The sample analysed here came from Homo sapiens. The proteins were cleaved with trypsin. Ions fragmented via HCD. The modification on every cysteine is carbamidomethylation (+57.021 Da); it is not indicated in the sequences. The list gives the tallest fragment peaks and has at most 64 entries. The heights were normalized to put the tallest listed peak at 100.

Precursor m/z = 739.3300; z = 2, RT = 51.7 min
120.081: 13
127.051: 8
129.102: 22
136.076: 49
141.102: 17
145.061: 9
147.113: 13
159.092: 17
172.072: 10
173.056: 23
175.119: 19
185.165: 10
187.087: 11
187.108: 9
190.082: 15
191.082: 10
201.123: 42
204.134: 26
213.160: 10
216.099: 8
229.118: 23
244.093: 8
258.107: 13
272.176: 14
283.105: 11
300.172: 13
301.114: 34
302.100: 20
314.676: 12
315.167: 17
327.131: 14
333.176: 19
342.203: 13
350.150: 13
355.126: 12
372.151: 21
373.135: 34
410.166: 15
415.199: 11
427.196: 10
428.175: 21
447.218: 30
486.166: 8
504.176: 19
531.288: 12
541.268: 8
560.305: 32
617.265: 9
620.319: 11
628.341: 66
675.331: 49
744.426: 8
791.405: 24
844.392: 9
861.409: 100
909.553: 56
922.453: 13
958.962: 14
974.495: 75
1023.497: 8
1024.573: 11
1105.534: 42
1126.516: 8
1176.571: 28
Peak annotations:
y1 +K: 147.113
y2 +G: 204.134
y3 +E: 333.176
y4 +N: 447.218
y5 +L: 560.305
y6 +D: 675.331
y7 +W: 861.409
y8 +L: 974.495
y9 +M: 1105.534
y10 +A: 1176.571
b2 +DG: 173.056
b3 +Q[+0.9840]: 302.100
b4 +A: 373.135
b5 +M: 504.176
b6 +L: 617.265
y1-H2O: 129.102
y2-NH3: 187.108
y3-H2O: 315.167
b4-H2O: 355.126
b5-H2O: 486.166
a2: 145.061
int. DL-CO: 201.123
int. NE-CO: 216.099
int. DL: 229.118
int. NE: 244.093
int. GQ[+0.9840]A: 258.107
int. LW-CO: 272.176
int. NEG-H2O: 283.105
int. LW: 300.172
int. NEG: 301.114
int. LWD: 415.199
imm(W): 159.092
Suggested sequence: DGQ[+0.9840]AMLWDLNEGK, probable
Chemical formula: C63H96N16O23S | Theoretical neutral mass: 1476.6555 Da | Error: -6.8 ppm | Explained intensity: 59% | Bond coverage: 11 of 12 | Source protein: Small ribosomal subunit protein RACK1 (RACK1, P63244) | Location: 213-225 | Taxon: Homo sapiens | Neutral mass: 1476.645 Da